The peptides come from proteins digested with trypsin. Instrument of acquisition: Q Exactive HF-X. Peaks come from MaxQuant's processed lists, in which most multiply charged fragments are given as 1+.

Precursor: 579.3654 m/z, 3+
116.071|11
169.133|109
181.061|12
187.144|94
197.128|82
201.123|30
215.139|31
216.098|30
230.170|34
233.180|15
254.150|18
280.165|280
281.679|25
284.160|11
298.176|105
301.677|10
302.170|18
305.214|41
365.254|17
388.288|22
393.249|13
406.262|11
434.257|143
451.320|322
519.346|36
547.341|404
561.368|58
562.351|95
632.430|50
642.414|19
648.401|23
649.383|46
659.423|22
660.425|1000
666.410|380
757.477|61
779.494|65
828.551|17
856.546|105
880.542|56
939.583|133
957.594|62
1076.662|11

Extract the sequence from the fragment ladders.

Precursor neutral mass is 1735.074 Da (m/z 579.3654, charge state 3+).

y series, read from the C-terminus, starting from water plus a proton (19.018):
y1 451.320: +432.302 = K(+304.21)
y3 666.410: +215.090 = perhaps N + T, or Q + S (order unknown)
y4 779.494: +113.084 = L/I
y5 880.542: +101.048 = T
y7 1076.662: +196.120 = perhaps P + V (order unknown)
How far from the last y ion to MH+? 659.42 = residues not identified by this step

For the b series, read from the N-terminus and start from a proton (1.007):
b1 434.257: +433.250 = E with the terminal +304.21
b2 547.341: +113.084 = L/I
b3 660.425: +113.084 = L/I
b4 757.477: +97.052 = P
b5 856.546: +99.069 = V
b6 957.594: +101.048 = T

Result: [TMTpro]-ELLPVTL[gap 215.090]K[TMTpro], incomplete where a mass is shown. Each L may be isoleucine.

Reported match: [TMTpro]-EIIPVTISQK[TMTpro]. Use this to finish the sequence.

SQ weighs 215.091, for the gap of 215.090.
Peptide mass: 1735.074 Da (calculated).

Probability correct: 99%
Peak identities: b3 = 660.425; b2 = 547.341; y3 = 666.410; y1 = 451.320; int PVT-18 = 280.165; b1 = 434.257; b6-18 = 939.583; int PV-28 = 169.133; int PVT = 298.176; b5 = 856.546; y2-17 = 562.351; int TI-28 = 187.144; int PV = 197.128; y4 = 779.494; b6 = 957.594; b4 = 757.477; y2-18 = 561.368; y5 = 880.542; a3 = 632.430; y3-17 = 649.383; tag ion = 305.214; a2 = 519.346; int TI = 215.139; int SQ = 216.098; int VT = 201.123; y2-17^2+ = 281.679; y3-18 = 648.401; b3-18 = 642.414; int TIS = 302.170; a5 = 828.551; int TIS-18 = 284.160; a1 = 406.262; y7 = 1076.662